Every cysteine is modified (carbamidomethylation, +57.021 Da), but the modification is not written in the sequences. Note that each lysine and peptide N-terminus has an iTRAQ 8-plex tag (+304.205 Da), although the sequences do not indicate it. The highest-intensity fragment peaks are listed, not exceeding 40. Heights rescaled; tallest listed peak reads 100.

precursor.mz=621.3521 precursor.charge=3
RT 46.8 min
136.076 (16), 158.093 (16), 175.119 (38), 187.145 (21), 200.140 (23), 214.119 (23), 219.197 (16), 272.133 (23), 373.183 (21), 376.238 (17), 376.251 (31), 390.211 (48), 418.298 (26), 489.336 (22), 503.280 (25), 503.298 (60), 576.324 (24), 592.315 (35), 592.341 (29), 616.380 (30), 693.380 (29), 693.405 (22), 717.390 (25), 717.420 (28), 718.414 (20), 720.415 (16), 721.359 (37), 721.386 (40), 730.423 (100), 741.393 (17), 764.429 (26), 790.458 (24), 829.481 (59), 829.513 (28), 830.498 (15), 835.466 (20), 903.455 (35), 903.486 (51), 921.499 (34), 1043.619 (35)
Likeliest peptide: AITEAIEIPQFIGR (medium, 70%); or LANNEVGRIQSSLR at M+1 (very low, 10%); or none of these (very low, 20%)
Precursor neutral mass: 1861.034 Da
Ion assignments (first sequence): 158.093 y1-17, 175.119 y1, 376.251 b1, 489.336 b2, 790.458 b5, 830.498 y7

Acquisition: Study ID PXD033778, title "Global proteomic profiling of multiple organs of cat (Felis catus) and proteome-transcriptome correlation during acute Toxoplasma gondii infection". Sampled organism(s): Felis catus. Digested with trypsin. Measured on TripleTOF 5600.